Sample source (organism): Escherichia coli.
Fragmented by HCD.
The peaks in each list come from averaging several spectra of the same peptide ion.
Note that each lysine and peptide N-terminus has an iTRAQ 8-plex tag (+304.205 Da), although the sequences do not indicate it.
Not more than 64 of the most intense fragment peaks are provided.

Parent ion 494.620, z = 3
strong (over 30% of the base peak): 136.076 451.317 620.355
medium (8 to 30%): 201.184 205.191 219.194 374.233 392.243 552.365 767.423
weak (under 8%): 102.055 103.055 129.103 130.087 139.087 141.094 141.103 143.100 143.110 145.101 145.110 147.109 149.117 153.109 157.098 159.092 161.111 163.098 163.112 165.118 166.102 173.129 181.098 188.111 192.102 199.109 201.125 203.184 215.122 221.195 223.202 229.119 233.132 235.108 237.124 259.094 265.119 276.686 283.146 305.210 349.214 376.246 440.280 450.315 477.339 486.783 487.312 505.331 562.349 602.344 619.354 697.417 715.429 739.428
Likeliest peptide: SIDFYTK
Confidence: secure
Chemical formula: C55[13C]14H108N14[15N]2O19 | Theoretical neutral mass: 1480.8387 Da | Intensity explained: 59% | Protein match: Lactoylglutathione lyase (gloA, P0AC81) | Position in protein: 16-22 | Species: Escherichia coli | Order not shown by the fragments: none
Annotated peaks:
y1	451.317
y2	552.365
y2++	276.686
y3	715.429
b1	392.243
b2	505.331
b3	620.355
b4	767.423
y3-H2O	697.417
y3-H2O++	349.214
b2-H2O	487.312
b3-H2O	602.344
a4	739.428
internal ID-CO	201.125
internal ID	229.119
internal YT-CO	237.124
internal YT	265.119
immonium Y	136.076
intact tag	305.210